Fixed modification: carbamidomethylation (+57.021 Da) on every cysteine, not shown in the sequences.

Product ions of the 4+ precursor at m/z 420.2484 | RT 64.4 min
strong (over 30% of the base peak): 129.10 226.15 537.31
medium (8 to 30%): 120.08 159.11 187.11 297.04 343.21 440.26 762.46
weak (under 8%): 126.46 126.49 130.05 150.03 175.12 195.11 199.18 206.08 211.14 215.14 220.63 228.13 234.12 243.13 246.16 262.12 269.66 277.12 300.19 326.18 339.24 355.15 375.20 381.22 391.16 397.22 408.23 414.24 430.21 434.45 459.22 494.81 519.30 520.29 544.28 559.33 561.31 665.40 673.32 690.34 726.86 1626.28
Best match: SVINFELLPKPPPAR
Reliability: secure
Modifications: none
Theoretical neutral mass: 1676.9614 Da
Explained intensity: 73%
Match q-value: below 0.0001
Protein: Glutamate synthase [NADH] (SMACR_02431, A0A8S8ZNE8)
Species: Sordaria macrospora
Observed mass: 1676.964 Da
Residues whose order the peaks leave open: S1-V2
Peak assignments: 159.11 (a2); 175.12 (y1); 187.11 (b2); 195.11 (PP internal); 211.14 (LP internal); 220.63 (y4^2); 226.15 (PK internal); 228.13 (IN internal); 234.12 (NF-CO internal); 246.16 (y2); 262.12 (NF internal); 277.12 (FE internal); 300.19 (b3); 326.18 (y3-NH3); 339.24 (LPK internal); 343.21 (y3); 375.20 (INF internal); 391.16 (NFE internal); 414.24 (b4); 440.26 (y4); 494.81 (y9^2); 520.29 (y5-NH3); 537.31 (y5); 544.28 (b5-NH3); 559.33 (y10^2); 561.31 (b5); 665.40 (y6); 673.32 (b6-NH3); 690.34 (b6); 762.46 (y7)

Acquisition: Species of origin: Sordaria macrospora. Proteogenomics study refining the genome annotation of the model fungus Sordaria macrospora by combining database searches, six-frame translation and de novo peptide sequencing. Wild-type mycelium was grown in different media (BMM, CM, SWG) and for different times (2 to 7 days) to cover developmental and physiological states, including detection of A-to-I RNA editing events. Experimental condition: strain: R19027 (wild type); genotype: wild type; genome: PRJNA391581; material: mycelium; time: 7 days; medium: BMM liquid medium; method: trypsin digestion, pH 8. Protein digestion was performed with trypsin.